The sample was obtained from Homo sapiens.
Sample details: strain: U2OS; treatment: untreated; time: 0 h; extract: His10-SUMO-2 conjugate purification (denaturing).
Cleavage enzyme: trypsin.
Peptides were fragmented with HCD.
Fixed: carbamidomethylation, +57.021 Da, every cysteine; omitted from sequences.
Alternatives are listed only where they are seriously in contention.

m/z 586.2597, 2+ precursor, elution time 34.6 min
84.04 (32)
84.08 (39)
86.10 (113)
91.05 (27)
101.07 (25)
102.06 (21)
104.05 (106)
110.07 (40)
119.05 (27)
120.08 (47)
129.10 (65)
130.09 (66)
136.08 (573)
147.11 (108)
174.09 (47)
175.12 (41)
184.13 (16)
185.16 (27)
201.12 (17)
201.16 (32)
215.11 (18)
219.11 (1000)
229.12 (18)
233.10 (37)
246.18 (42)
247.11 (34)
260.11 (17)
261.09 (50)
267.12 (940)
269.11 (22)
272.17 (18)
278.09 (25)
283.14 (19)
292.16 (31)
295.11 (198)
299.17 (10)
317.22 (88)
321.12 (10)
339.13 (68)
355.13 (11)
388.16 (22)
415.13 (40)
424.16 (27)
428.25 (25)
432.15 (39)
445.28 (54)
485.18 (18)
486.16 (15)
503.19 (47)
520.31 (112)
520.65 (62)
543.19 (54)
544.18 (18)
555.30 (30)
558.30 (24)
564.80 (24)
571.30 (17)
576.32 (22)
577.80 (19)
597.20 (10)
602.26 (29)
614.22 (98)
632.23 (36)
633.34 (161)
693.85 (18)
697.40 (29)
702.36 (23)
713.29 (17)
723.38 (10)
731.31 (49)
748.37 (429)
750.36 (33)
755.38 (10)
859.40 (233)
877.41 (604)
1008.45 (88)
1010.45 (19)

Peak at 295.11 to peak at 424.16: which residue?
Peak-to-peak difference 129.05; matches glutamate (E), residue mass 129.04.

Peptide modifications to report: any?
Reportable modification: yes; deamidation on N4.

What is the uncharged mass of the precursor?
1170.505 Da, which is the difference m/z − 1.00728 multiplied by 2.

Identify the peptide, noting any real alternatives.
YMEN(+0.98)GMQAVK 99%

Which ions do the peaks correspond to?
ion	m/z
immonium E-H2O	84.04
immonium K-NH3	84.08
immonium Q	101.07
immonium E	102.06
immonium M	104.05
y1-H2O	129.10
y1-NH3	130.09
immonium Y	136.08
y1	147.11
int. ME-CO	233.10
y2	246.18
int. MQ	260.11
int. ME	261.09
a2	267.12
b2	295.11
int. QAV	299.17
y3	317.22
int. GMQA	388.16
b3	424.16
y4-NH3	428.25
int. N(+0.98)GMQ	432.15
y4	445.28
y5	576.32
y6	633.34
y7	748.37
y8-H2O	859.40
y8	877.41
y9	1008.45

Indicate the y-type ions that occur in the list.
y1, y2, y3, y4, y5, y6, y7, y8 and y9.

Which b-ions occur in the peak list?
b2 and b3.